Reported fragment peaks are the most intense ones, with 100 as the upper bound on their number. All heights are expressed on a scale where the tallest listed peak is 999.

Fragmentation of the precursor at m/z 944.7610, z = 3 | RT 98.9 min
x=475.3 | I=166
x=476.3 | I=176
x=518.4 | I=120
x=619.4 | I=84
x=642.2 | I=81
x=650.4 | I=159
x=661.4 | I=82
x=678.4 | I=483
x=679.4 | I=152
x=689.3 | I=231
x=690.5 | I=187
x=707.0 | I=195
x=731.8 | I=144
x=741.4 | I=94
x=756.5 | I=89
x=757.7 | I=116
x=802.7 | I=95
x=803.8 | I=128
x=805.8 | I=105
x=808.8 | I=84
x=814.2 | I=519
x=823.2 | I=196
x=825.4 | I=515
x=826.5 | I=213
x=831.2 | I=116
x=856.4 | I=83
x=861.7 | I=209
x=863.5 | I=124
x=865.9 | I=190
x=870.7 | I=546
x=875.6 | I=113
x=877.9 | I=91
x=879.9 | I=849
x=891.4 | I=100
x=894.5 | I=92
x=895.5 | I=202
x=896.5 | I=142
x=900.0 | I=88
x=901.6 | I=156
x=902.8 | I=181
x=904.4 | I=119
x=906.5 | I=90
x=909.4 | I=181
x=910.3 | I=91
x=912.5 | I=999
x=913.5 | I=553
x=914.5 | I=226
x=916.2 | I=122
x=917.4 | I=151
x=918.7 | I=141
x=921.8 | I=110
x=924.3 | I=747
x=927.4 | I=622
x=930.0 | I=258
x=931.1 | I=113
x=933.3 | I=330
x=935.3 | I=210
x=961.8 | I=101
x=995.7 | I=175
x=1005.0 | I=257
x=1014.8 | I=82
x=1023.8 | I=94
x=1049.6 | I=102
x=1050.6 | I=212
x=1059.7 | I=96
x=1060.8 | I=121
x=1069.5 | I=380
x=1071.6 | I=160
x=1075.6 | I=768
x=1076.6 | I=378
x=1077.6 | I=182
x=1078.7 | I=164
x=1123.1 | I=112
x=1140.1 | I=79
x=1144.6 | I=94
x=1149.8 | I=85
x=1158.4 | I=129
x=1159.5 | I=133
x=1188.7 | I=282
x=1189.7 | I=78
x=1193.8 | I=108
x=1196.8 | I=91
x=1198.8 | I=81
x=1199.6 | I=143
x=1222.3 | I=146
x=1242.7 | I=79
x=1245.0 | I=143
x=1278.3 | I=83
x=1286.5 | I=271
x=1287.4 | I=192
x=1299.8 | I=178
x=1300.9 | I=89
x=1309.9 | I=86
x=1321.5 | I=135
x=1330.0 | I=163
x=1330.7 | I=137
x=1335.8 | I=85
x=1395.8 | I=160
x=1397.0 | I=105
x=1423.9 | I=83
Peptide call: FRSLDDSC[+57.0215]SQLTSFLYSFC[+57.0215]QQSR, 0.99
Modifications: carbamidomethylation on C8 and carbamidomethylation on C19
Chemical formula: C121H182N34O41S2
Calculated monoisotopic mass: 2831.2643 Da
Protein match: Glycogen [starch] synthase, muscle (Gys1, Q9Z1E4)
Position in protein: 557-579
Organism: Mus musculus
Order not fixed by the main ion series: F1-D5, D6-S13, Q20-R23
Fragment matches:
912.5 → y7
879.9 → b15++
1075.6 → y8
913.5 → y7 13C
870.7 → b15-H2O++
825.4 → y6
678.4 → y5
1076.6 → y8 13C
1188.7 → y9
826.5 → y6 13C
895.5 → y7-NH3
823.2 → b14++
679.4 → y5 13C
896.5 → y7-NH3 13C
1158.4 → b19++
518.4 → y4
1335.8 → y10
619.4 → b5
1189.7 → y9 13C

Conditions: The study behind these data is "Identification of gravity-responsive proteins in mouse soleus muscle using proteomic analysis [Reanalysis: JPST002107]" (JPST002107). Material from Mus musculus was analysed. Digestion: trypsin. Acquisition details: instrument LTQ Orbitrap Elite, fragmentation CID. MS2 resolution: low (0.5 m/z tolerance).